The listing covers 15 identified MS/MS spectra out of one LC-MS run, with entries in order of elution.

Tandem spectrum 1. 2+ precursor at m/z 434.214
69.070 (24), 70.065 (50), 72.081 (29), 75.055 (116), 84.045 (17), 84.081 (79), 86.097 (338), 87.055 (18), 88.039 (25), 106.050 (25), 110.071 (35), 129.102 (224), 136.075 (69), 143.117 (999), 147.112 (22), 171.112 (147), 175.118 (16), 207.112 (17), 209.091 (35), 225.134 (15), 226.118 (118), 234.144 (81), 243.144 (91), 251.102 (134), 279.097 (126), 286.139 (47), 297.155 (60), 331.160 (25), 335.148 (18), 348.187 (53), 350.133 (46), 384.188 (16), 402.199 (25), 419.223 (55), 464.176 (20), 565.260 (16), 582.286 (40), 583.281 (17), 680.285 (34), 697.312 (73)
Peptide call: GIDYANKS
ID confidence: 0.99
Elemental formula: C37H58N10O14
Calculated monoisotopic mass: 866.4134 Da
Share of listed intensity explained: 76%
Backbone bonds with an ion: 6 of 7
Order not fixed by the main ion series: G1-I2
Peak assignments:
69.070 24 unknown
70.065 50 unknown
72.081 29 unknown
75.055 116 unknown
84.045 17 unknown
84.081 79 K-NH3 immonium
86.097 338 L/I immonium
87.055 18 N immonium
88.039 25 y1-H2O
106.050 25 y1
110.071 35 unknown
129.102 224 unknown
136.075 69 Y immonium
143.117 999 a2
147.112 22 unknown
171.112 147 b2
175.118 16 unknown
207.112 17 unknown
209.091 35 unknown
225.134 15 unknown
226.118 118 unknown
234.144 81 y2
243.144 91 NK internal
251.102 134 DY-CO internal
279.097 126 DY internal
286.139 47 b3
297.155 60 unknown
331.160 25 y3-NH3
335.148 18 unknown
348.187 53 y3
350.133 46 DYA internal
384.188 16 unknown
402.199 25 y4-NH3
419.223 55 y4
464.176 20 DYAN internal
565.260 16 y5-NH3
582.286 40 y5
583.281 17 unknown
680.285 34 y6-NH3
697.312 73 y6

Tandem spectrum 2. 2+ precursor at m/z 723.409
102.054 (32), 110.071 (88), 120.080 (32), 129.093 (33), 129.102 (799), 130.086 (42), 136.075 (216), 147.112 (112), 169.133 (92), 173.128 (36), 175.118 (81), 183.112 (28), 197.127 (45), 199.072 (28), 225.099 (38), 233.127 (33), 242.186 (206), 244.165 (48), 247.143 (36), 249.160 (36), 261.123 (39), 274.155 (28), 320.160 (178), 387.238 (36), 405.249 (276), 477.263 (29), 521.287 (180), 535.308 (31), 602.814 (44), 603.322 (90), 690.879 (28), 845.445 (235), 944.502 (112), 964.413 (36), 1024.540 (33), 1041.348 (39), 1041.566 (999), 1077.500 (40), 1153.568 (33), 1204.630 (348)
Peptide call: LKYPVNQTVVER
ID confidence: 0.90
Elemental formula: C65H108N18O19
Calculated monoisotopic mass: 1444.8038 Da
Share of listed intensity explained: 59%
Backbone bonds with an ion: 4 of 11
Organism: Mytilus edulis
Order not fixed by the main ion series: L1-K2, P4-V5, N6-E11
Peak assignments:
102.054 32 E immonium
110.071 88 unknown
120.080 32 unknown
129.093 33 unknown
129.102 799 unknown
130.086 42 unknown
136.075 216 Y immonium
147.112 112 unknown
169.133 92 PV-CO internal
173.128 36 unknown
175.118 81 y1
183.112 28 unknown
197.127 45 PV internal
199.072 28 unknown
225.099 38 unknown
233.127 33 YP-CO internal
242.186 206 b2
244.165 48 unknown
247.143 36 unknown
249.160 36 unknown
261.123 39 YP internal
274.155 28 unknown
320.160 178 unknown
387.238 36 b3-H2O
405.249 276 b3
477.263 29 unknown
521.287 180 y9(2+)
535.308 31 unknown
602.814 44 y10(2+)
603.322 90 unknown
690.879 28 unknown
845.445 235 y7
944.502 112 unknown
964.413 36 unknown
1024.540 33 y9-NH3
1041.348 39 unknown
1041.566 999 y9
1077.500 40 unknown
1153.568 33 unknown
1204.630 348 y10

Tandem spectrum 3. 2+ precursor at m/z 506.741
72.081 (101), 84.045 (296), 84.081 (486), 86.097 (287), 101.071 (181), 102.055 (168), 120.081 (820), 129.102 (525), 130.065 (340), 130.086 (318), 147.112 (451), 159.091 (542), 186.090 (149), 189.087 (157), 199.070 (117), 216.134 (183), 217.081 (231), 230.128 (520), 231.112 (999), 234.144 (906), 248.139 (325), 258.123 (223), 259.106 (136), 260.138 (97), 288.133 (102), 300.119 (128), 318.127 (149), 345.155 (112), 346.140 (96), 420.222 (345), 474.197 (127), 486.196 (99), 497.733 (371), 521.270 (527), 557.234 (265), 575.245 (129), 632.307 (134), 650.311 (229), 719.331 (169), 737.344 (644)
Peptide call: QFSETWSK
ID confidence: 0.99
Elemental formula: C46H65N11O15
Calculated monoisotopic mass: 1011.4662 Da
Share of listed intensity explained: 77%
Backbone bonds with an ion: 6 of 7
Organism: Mytilus edulis
Order not fixed by the main ion series: Q1-F2
Peak assignments:
72.081 101 unknown
84.045 296 E-H2O immonium
84.081 486 K-NH3 immonium
86.097 287 unknown
101.071 181 a1
102.055 168 E immonium
120.081 820 F immonium
129.102 525 y1-H2O
130.065 340 unknown
130.086 318 y1-NH3
147.112 451 y1
159.091 542 W immonium
186.090 149 unknown
189.087 157 SE-CO internal
199.070 117 SE-H2O internal
216.134 183 y2-H2O
217.081 231 SE internal
230.128 520 unknown
231.112 999 unknown
234.144 906 y2
248.139 325 a2
258.123 223 b2-H2O
259.106 136 b2-NH3
260.138 97 TW-CO internal
288.133 102 TW internal
300.119 128 SET-H2O internal
318.127 149 SET internal
345.155 112 b3-H2O
346.140 96 b3-NH3
420.222 345 y3
474.197 127 b4-H2O
486.196 99 unknown
497.733 371 precursor-H2O(2+)
521.270 527 y4
557.234 265 unknown
575.245 129 b5-H2O
632.307 134 y5-H2O
650.311 229 y5
719.331 169 y6-H2O
737.344 644 y6

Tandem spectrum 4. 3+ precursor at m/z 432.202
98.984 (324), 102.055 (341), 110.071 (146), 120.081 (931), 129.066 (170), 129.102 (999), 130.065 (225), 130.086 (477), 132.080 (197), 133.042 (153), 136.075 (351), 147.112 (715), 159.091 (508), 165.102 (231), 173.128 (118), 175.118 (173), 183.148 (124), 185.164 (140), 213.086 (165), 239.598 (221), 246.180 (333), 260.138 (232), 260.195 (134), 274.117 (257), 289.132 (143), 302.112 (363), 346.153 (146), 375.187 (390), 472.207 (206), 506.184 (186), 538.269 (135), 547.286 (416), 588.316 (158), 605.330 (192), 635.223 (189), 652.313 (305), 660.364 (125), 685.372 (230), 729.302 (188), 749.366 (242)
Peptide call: C(cam)KGC(cam)EIDWVK
ID confidence: 0.99
Elemental formula: C55H87N15O17S2
Calculated monoisotopic mass: 1293.5846 Da
Share of listed intensity explained: 42%
Backbone bonds with an ion: 7 of 9
Organism: Mytilus edulis
Order not fixed by the main ion series: C1-K2, D7-W8
Peak assignments:
98.984 324 unknown
102.055 341 E immonium
110.071 146 unknown
120.081 931 unknown
129.066 170 unknown
129.102 999 y1-H2O
130.065 225 unknown
130.086 477 y1-NH3
132.080 197 unknown
133.042 153 a1
136.075 351 unknown
147.112 715 y1
159.091 508 W immonium
165.102 231 unknown
173.128 118 unknown
175.118 173 unknown
183.148 124 unknown
185.164 140 unknown
213.086 165 unknown
239.598 221 unknown
246.180 333 y2
260.138 232 unknown
260.195 134 unknown
274.117 257 unknown
289.132 143 b2
302.112 363 unknown
346.153 146 b3
375.187 390 unknown
472.207 206 unknown
506.184 186 b4
538.269 135 unknown
547.286 416 y4
588.316 158 unknown
605.330 192 unknown
635.223 189 b5
652.313 305 unknown
660.364 125 y5
685.372 230 unknown
729.302 188 unknown
749.366 242 unknown

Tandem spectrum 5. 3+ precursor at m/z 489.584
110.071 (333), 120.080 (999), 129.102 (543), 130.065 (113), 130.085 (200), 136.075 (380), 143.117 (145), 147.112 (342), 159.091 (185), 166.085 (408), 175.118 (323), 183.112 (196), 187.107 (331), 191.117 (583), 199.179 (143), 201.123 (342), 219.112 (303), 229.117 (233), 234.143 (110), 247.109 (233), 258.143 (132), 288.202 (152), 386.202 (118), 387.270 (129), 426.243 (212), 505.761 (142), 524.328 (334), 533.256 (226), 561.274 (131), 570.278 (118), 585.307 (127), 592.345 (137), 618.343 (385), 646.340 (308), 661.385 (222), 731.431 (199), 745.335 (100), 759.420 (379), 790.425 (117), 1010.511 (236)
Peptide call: IDVEGYEHHVLR
ID confidence: 0.99
Elemental formula: C65H99N19O20
Calculated monoisotopic mass: 1465.7314 Da
Share of listed intensity explained: 31%
Backbone bonds with an ion: 9 of 11
Organism: Mytilus edulis
Order not fixed by the main ion series: I1-D2, G5-Y6
Peak assignments:
110.071 333 H immonium
120.080 999 unknown
129.102 543 unknown
130.065 113 unknown
130.085 200 unknown
136.075 380 Y immonium
143.117 145 unknown
147.112 342 unknown
159.091 185 unknown
166.085 408 unknown
175.118 323 y1
183.112 196 unknown
187.107 331 unknown
191.117 583 unknown
199.179 143 unknown
201.123 342 a2
219.112 303 unknown
229.117 233 b2
234.143 110 unknown
247.109 233 unknown
258.143 132 unknown
288.202 152 y2
386.202 118 unknown
387.270 129 y3
426.243 212 unknown
505.761 142 y8(2+)
524.328 334 y4
533.256 226 unknown
561.274 131 y9-H2O(2+)
570.278 118 y9(2+)
585.307 127 unknown
592.345 137 unknown
618.343 385 unknown
646.340 308 unknown
661.385 222 y5
731.431 199 unknown
745.335 100 unknown
759.420 379 unknown
790.425 117 y6
1010.511 236 y8

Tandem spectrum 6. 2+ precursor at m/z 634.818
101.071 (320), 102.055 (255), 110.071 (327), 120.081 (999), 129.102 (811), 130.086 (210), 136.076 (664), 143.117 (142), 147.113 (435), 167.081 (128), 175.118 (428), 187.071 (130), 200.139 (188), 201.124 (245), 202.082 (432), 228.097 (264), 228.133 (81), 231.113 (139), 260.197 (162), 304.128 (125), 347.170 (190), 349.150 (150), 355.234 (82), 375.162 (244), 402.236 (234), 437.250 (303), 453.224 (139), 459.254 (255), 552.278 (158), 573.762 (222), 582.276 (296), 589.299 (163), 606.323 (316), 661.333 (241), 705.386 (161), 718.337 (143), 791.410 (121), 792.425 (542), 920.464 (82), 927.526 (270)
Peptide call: SNFQSVFGPSAK
ID confidence: 0.99
Elemental formula: C57H85N15O18
Calculated monoisotopic mass: 1267.6197 Da
Share of listed intensity explained: 51%
Backbone bonds with an ion: 8 of 11
Organism: Mytilus edulis
Order not fixed by the main ion series: S1-N2, P9-A11
Peak assignments:
101.071 320 Q immonium
102.055 255 unknown
110.071 327 unknown
120.081 999 F immonium
129.102 811 y1-H2O
130.086 210 y1-NH3
136.076 664 unknown
143.117 142 unknown
147.113 435 y1
167.081 128 unknown
175.118 428 unknown
187.071 130 unknown
200.139 188 y2-H2O
201.124 245 y2-NH3
202.082 432 b2
228.097 264 unknown
228.133 81 unknown
231.113 139 unknown
260.197 162 unknown
304.128 125 unknown
347.170 190 unknown
349.150 150 b3
355.234 82 unknown
375.162 244 unknown
402.236 234 y4
437.250 303 unknown
453.224 139 unknown
459.254 255 y5
552.278 158 unknown
573.762 222 unknown
582.276 296 unknown
589.299 163 y6-NH3
606.323 316 y6
661.333 241 unknown
705.386 161 y7
718.337 143 unknown
791.410 121 unknown
792.425 542 y8
920.464 82 unknown
927.526 270 unknown

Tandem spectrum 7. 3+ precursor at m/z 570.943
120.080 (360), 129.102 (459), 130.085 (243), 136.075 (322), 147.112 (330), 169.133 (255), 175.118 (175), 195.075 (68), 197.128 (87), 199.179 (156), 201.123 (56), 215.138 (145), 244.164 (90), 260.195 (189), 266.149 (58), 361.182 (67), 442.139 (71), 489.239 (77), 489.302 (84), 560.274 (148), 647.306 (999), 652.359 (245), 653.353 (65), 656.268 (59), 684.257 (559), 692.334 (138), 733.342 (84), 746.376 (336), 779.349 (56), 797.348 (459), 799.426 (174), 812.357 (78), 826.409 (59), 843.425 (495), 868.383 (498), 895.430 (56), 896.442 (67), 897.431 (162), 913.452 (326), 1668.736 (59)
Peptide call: (ac)-M(ox)DHEILAPVSAQGER
ID confidence: 0.99
Elemental formula: C71H115N21O26S
Calculated monoisotopic mass: 1709.8043 Da
Share of listed intensity explained: 54%
Backbone bonds with an ion: 10 of 14
Organism: Mytilus edulis
Order not fixed by the main ion series: M1-H3, E4-I5, G13-E14
Peak assignments:
120.080 360 unknown
129.102 459 unknown
130.085 243 unknown
136.075 322 unknown
147.112 330 unknown
169.133 255 PV-CO internal
175.118 175 y1
195.075 68 unknown
197.128 87 PV internal
199.179 156 unknown
201.123 56 unknown
215.138 145 unknown
244.164 90 unknown
260.195 189 unknown
266.149 58 unknown
361.182 67 y3
442.139 71 b3
489.239 77 y4
489.302 84 unknown
560.274 148 y5
647.306 999 y6
652.359 245 unknown
653.353 65 unknown
656.268 59 a5
684.257 559 b5
692.334 138 unknown
733.342 84 unknown
746.376 336 y7
779.349 56 unknown
797.348 459 b6
799.426 174 unknown
812.357 78 unknown
826.409 59 y8-NH3
843.425 495 y8
868.383 498 b7
895.430 56 unknown
896.442 67 y9-H2O
897.431 162 y9-NH3
913.452 326 unknown
1668.736 59 unknown

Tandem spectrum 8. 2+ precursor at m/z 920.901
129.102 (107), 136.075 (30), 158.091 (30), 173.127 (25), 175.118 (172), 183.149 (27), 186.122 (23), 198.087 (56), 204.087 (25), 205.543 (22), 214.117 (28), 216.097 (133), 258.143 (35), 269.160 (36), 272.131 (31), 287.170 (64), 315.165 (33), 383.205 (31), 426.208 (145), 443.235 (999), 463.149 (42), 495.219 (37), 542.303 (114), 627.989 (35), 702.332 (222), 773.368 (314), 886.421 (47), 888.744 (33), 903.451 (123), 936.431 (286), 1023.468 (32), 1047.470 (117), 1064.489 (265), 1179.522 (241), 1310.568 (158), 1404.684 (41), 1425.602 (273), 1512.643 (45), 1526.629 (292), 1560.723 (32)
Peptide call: ASGVTDMDQYAC(cam)VPGNR
ID confidence: 0.99
Elemental formula: C74H117N23O28S2
Calculated monoisotopic mass: 1839.7880 Da
Share of listed intensity explained: 75%
Backbone bonds with an ion: 10 of 16
Organism: Mytilus edulis
Order not fixed by the main ion series: A1-G3, T5-M7, P14-N16
Peak assignments:
129.102 107 unknown
136.075 30 Y immonium
158.091 30 y1-NH3
173.127 25 unknown
175.118 172 y1
183.149 27 unknown
186.122 23 unknown
198.087 56 b3-H2O
204.087 25 unknown
205.543 22 unknown
214.117 28 unknown
216.097 133 b3
258.143 35 GVT internal
269.160 36 unknown
272.131 31 y2-NH3
287.170 64 a4
315.165 33 b4
383.205 31 unknown
426.208 145 y4-NH3
443.235 999 y4
463.149 42 TDMD internal
495.219 37 unknown
542.303 114 y5
627.989 35 unknown
702.332 222 y6
773.368 314 y7
886.421 47 unknown
888.744 33 unknown
903.451 123 unknown
936.431 286 y8
1023.468 32 unknown
1047.470 117 y9-NH3
1064.489 265 y9
1179.522 241 y10
1310.568 158 unknown
1404.684 41 unknown
1425.602 273 unknown
1512.643 45 unknown
1526.629 292 y13
1560.723 32 unknown

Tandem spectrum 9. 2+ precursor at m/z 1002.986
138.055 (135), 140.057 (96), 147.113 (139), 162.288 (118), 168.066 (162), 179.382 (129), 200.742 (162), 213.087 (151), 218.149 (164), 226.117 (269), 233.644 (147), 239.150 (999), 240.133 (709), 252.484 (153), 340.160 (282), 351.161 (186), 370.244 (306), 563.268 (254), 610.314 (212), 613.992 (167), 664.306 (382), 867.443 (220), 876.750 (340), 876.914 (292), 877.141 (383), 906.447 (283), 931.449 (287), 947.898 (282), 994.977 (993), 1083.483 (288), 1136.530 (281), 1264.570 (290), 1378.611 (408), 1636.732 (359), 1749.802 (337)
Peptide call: QKIEELEDDLQTTEDAK
ID confidence: 0.90
Elemental formula: C83H137N21O36
Calculated monoisotopic mass: 2003.9535 Da
Share of listed intensity explained: 36%
Backbone bonds with an ion: 6 of 16
Organism: Mytilus edulis
Order not fixed by the main ion series: Q1-I3, E4-L6, E7-Q11, T13-D15
Peak assignments:
138.055 135 unknown
140.057 96 unknown
147.113 139 y1
162.288 118 unknown
168.066 162 unknown
179.382 129 unknown
200.742 162 unknown
213.087 151 unknown
218.149 164 y2
226.117 269 unknown
233.644 147 unknown
239.150 999 b2-H2O
240.133 709 b2-NH3
252.484 153 unknown
340.160 282 unknown
351.161 186 unknown
370.244 306 b3
563.268 254 y5
610.314 212 b5-H2O
613.992 167 unknown
664.306 382 y6
867.443 220 unknown
876.750 340 unknown
876.914 292 unknown
877.141 383 unknown
906.447 283 unknown
931.449 287 unknown
947.898 282 unknown
994.977 993 unknown
1083.483 288 b9-NH3
1136.530 281 unknown
1264.570 290 y11
1378.611 408 unknown
1636.732 359 unknown
1749.802 337 unknown

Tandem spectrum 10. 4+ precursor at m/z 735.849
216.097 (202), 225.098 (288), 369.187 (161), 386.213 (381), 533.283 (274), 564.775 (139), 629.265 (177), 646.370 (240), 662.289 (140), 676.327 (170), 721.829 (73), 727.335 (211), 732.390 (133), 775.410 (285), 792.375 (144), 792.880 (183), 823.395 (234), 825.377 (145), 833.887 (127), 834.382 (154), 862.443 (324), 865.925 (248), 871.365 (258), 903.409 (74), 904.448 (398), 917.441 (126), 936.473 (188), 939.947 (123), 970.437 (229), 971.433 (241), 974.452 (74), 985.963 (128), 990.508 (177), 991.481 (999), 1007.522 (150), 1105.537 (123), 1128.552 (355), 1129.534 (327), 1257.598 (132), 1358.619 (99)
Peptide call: HSQFEAGNVHTDFITQHSEELFPNR
ID confidence: 0.99
Elemental formula: C129H186N38O42
Calculated monoisotopic mass: 2939.3587 Da
Share of listed intensity explained: 67%
Backbone bonds with an ion: 14 of 24
Order not fixed by the main ion series: H1-S2, Q3-E5, A6-N8, T11-D12, F13-I14, T15-Q16, P23-R25
Peak assignments:
216.097 202 SQ internal
225.098 288 b2
369.187 161 y3-NH3
386.213 381 y3
533.283 274 y4
564.775 139 y9(2+)
629.265 177 b5
646.370 240 y5
662.289 140 b12(2+)
676.327 170 unknown
721.829 73 unknown
727.335 211 unknown
732.390 133 unknown
775.410 285 y6
792.375 144 b14(2+)
792.880 183 b14(2+) iso1
823.395 234 unknown
825.377 145 unknown
833.887 127 b15-H2O(2+)
834.382 154 b15-NH3(2+)
862.443 324 unknown
865.925 248 unknown
871.365 258 b8
903.409 74 unknown
904.448 398 y7
917.441 126 y15(2+)
936.473 188 unknown
939.947 123 unknown
970.437 229 b9
971.433 241 b9 iso1
974.452 74 y8-NH3
985.963 128 y16(2+)
990.508 177 unknown
991.481 999 y8
1007.522 150 unknown
1105.537 123 unknown
1128.552 355 y9
1129.534 327 unknown
1257.598 132 unknown
1358.619 99 y23(2+)

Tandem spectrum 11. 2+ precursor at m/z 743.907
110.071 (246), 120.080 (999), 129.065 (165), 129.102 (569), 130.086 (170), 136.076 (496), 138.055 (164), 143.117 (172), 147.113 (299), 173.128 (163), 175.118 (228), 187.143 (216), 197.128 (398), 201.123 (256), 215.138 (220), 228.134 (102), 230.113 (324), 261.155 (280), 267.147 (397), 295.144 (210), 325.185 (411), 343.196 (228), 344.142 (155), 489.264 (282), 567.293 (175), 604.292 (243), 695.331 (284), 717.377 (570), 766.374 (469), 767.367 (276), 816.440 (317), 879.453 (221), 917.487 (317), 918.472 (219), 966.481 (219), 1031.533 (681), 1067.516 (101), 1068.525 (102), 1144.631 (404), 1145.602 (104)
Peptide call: ITQLNTVLDDLNK
ID confidence: 0.99
Elemental formula: C64H111N17O23
Calculated monoisotopic mass: 1485.8039 Da
Share of listed intensity explained: 56%
Backbone bonds with an ion: 10 of 12
Organism: Mytilus edulis
Order not fixed by the main ion series: I1-T2, D10-L11
Peak assignments:
110.071 246 unknown
120.080 999 unknown
129.065 165 unknown
129.102 569 y1-H2O
130.086 170 y1-NH3
136.076 496 unknown
138.055 164 unknown
143.117 172 unknown
147.113 299 y1
173.128 163 TV-CO internal
175.118 228 unknown
187.143 216 a2
197.128 398 b2-H2O
201.123 256 TV internal
215.138 220 b2
228.134 102 LN internal
230.113 324 TQ internal
261.155 280 y2
267.147 397 unknown
295.144 210 unknown
325.185 411 b3-H2O
343.196 228 b3
344.142 155 LDD internal
489.264 282 y4
567.293 175 unknown
604.292 243 y5
695.331 284 unknown
717.377 570 y6
766.374 469 unknown
767.367 276 unknown
816.440 317 y7
879.453 221 unknown
917.487 317 y8
918.472 219 unknown
966.481 219 unknown
1031.533 681 y9
1067.516 101 unknown
1068.525 102 unknown
1144.631 404 y10
1145.602 104 unknown

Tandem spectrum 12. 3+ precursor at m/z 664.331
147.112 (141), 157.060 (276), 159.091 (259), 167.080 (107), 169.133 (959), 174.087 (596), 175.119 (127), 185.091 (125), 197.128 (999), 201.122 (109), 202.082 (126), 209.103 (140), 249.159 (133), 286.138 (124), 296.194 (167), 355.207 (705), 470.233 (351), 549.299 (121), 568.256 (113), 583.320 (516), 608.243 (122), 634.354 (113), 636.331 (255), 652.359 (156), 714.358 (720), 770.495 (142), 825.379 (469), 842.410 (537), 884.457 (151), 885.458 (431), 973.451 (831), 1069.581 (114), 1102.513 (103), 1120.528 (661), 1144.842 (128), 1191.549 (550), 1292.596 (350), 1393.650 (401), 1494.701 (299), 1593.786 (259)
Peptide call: NSPVVTTTAFMQMLDHAK
ID confidence: 0.99
Elemental formula: C86H139N23O27S2
Calculated monoisotopic mass: 1989.9652 Da
Share of listed intensity explained: 79%
Backbone bonds with an ion: 14 of 17
Organism: Mytilus edulis
Order not fixed by the main ion series: N1-S2, P3-V4, H16-A17
Peak assignments:
147.112 141 y1
157.060 276 unknown
159.091 259 unknown
167.080 107 SP-H2O internal
169.133 959 PV-CO internal
174.087 596 a2
175.119 127 unknown
185.091 125 SP internal
197.128 999 PV internal
201.122 109 y2-NH3
202.082 126 b2
209.103 140 HA internal
249.159 133 unknown
286.138 124 unknown
296.194 167 PVV internal
355.207 705 y3
470.233 351 y4
549.299 121 unknown
568.256 113 unknown
583.320 516 y5
608.243 122 unknown
634.354 113 unknown
636.331 255 unknown
652.359 156 unknown
714.358 720 y6
770.495 142 unknown
825.379 469 y7-NH3
842.410 537 y7
884.457 151 unknown
885.458 431 unknown
973.451 831 y8
1069.581 114 unknown
1102.513 103 y9-H2O
1120.528 661 y9
1144.842 128 unknown
1191.549 550 y10
1292.596 350 y11
1393.650 401 y12
1494.701 299 y13
1593.786 259 y14

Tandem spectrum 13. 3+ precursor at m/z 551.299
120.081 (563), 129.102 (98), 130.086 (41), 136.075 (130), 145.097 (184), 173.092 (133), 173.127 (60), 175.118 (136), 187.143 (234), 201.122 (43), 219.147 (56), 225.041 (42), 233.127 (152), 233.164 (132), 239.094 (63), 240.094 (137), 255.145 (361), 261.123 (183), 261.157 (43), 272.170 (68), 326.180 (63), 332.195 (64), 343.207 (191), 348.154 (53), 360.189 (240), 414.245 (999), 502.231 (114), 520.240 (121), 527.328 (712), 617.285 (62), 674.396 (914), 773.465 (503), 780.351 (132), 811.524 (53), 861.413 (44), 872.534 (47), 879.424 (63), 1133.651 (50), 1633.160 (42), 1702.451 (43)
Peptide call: TAEFAPYVVFIAAPR
ID confidence: 0.99
Elemental formula: C80H118N18O20
Calculated monoisotopic mass: 1650.8770 Da
Share of listed intensity explained: 87%
Backbone bonds with an ion: 11 of 14
Organism: Mytilus edulis
Order not fixed by the main ion series: T1-A2, E3-A5
Peak assignments:
120.081 563 F immonium
129.102 98 unknown
130.086 41 unknown
136.075 130 Y immonium
145.097 184 a2
173.092 133 b2
173.127 60 unknown
175.118 136 y1
187.143 234 unknown
201.122 43 unknown
219.147 56 unknown
225.041 42 unknown
233.127 152 PY-CO internal
233.164 132 FI-CO internal
239.094 63 unknown
240.094 137 unknown
255.145 361 y2-NH3
261.123 183 PY internal
261.157 43 FI internal
272.170 68 y2
326.180 63 y3-NH3
332.195 64 FIA internal
343.207 191 y3
348.154 53 AEF internal
360.189 240 PYV internal
414.245 999 y4
502.231 114 b5-H2O
520.240 121 b5
527.328 712 y5
617.285 62 b6
674.396 914 y6
773.465 503 y7
780.351 132 b7
811.524 53 unknown
861.413 44 b8-H2O
872.534 47 y8
879.424 63 b8
1133.651 50 unknown
1633.160 42 unknown
1702.451 43 unknown

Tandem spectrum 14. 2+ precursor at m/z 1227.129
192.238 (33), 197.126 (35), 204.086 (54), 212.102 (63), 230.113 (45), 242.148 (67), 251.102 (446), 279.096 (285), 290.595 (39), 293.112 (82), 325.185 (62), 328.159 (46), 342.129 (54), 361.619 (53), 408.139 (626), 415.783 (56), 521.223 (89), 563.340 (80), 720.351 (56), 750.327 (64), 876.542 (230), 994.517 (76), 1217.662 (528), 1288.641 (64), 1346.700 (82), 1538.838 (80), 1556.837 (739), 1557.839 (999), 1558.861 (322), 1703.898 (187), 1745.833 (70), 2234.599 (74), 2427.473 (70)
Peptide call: DYEIQTFPLEPEDSILTTTLK
ID confidence: 0.90
Elemental formula: C111H173N23O39
Calculated monoisotopic mass: 2452.2261 Da
Share of listed intensity explained: 81%
Backbone bonds with an ion: 9 of 20
Order not fixed by the main ion series: D1-Y2, Q5-T6, P8-L9, P11-D13, S14-L16, T17-K21
Peak assignments:
192.238 33 unknown
197.126 35 unknown
204.086 54 unknown
212.102 63 QT-H2O internal
230.113 45 QT internal
242.148 67 IQ internal
251.102 446 a2
279.096 285 b2
290.595 39 unknown
293.112 82 YE internal
325.185 62 unknown
328.159 46 unknown
342.129 54 PED internal
361.619 53 unknown
408.139 626 b3
415.783 56 unknown
521.223 89 b4
563.340 80 y5
720.351 56 unknown
750.327 64 b6
876.542 230 y8
994.517 76 unknown
1217.662 528 y11
1288.641 64 unknown
1346.700 82 y12
1538.838 80 y14-H2O
1556.837 739 y14
1557.839 999 y14 iso1
1558.861 322 unknown
1703.898 187 y15
1745.833 70 unknown
2234.599 74 unknown
2427.473 70 unknown

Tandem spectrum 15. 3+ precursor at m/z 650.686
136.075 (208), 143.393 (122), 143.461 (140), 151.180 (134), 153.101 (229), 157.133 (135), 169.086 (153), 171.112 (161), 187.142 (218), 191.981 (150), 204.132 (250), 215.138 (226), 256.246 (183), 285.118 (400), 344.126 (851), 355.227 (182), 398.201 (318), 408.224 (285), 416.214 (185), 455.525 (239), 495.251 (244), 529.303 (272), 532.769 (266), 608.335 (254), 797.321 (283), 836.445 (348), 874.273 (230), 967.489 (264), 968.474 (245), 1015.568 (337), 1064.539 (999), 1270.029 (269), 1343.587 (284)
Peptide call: NSTIIFPLPMDLLSGFGK
ID confidence: 0.99
Elemental formula: C91H144N20O25S
Calculated monoisotopic mass: 1949.0332 Da
Share of listed intensity explained: 59%
Backbone bonds with an ion: 9 of 17
Order not fixed by the main ion series: N1-I4, F6-L8, D11-L12, G15-F16, G17-K18
Peak assignments:
136.075 208 unknown
143.393 122 unknown
143.461 140 unknown
151.180 134 unknown
153.101 229 unknown
157.133 135 unknown
169.086 153 unknown
171.112 161 unknown
187.142 218 TI-CO internal
191.981 150 unknown
204.132 250 y2
215.138 226 TI internal
256.246 183 unknown
285.118 400 b3-H2O
344.126 851 PMD internal
355.227 182 unknown
398.201 318 b4-H2O
408.224 285 y4
416.214 185 b4
455.525 239 unknown
495.251 244 y5
529.303 272 b5
532.769 266 y10(2+)
608.335 254 y6
797.321 283 unknown
836.445 348 y8
874.273 230 unknown
967.489 264 y9
968.474 245 unknown
1015.568 337 unknown
1064.539 999 y10
1270.029 269 unknown
1343.587 284 unknown

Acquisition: Sample source (organism): Mytilus edulis. Sample conditions: material: digestive gland mitochondria; extract: phosphoprotein enrichment; treatment: normoxic control. Digestion was done with trypsin. Instrument = Q Exactive.